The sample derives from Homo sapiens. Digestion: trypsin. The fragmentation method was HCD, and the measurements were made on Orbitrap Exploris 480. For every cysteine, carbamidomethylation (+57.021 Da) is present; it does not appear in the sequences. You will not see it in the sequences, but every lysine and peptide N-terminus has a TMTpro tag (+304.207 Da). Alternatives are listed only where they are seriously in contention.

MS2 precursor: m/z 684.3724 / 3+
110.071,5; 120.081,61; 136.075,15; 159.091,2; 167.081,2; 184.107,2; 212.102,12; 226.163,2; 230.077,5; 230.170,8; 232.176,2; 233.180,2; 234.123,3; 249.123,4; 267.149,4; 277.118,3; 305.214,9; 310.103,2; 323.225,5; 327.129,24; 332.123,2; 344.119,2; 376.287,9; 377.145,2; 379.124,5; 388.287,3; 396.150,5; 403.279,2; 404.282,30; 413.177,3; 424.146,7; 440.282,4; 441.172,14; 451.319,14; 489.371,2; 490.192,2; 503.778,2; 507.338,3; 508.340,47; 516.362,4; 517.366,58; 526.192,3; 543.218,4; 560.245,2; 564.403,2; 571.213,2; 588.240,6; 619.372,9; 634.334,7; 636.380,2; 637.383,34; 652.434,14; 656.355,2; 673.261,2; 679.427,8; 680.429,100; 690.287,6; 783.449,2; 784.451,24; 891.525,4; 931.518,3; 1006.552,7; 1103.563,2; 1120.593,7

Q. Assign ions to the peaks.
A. y1 at 451.319, y1++ at 226.163, y2 at 508.340, y3 at 637.383, y4 at 784.451, y5 at 931.518, b1 at 404.282, b2 at 517.366, b3 at 680.429, b5 at 891.525, b6 at 1006.552, b7 at 1120.593, y3-H2O at 619.372, b7-NH3 at 1103.563, a1 at 376.287, a2 at 489.371, a3 at 652.434, int(PN-CO) at 184.107, int(PN) at 212.102, int(ND) at 230.077, int(FE-CO) at 249.123, int(FE) at 277.118, int(PND) at 327.129, int(NDN) at 344.119, int(DNF) at 377.145, int(PNDN) at 441.172, int(YPND) at 490.192, int(PNDNF) at 588.240, imm F at 120.081, imm Y at 136.075, intact tag at 305.214

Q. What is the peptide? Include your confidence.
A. VLYPNDNFFEGK (confidence 99%)

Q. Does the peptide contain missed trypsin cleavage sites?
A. Count: 0.

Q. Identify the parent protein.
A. Glycogen phosphorylase, brain form (PYGB, P11216), residues 279 to 290; it is shared, with other genes numbering 3.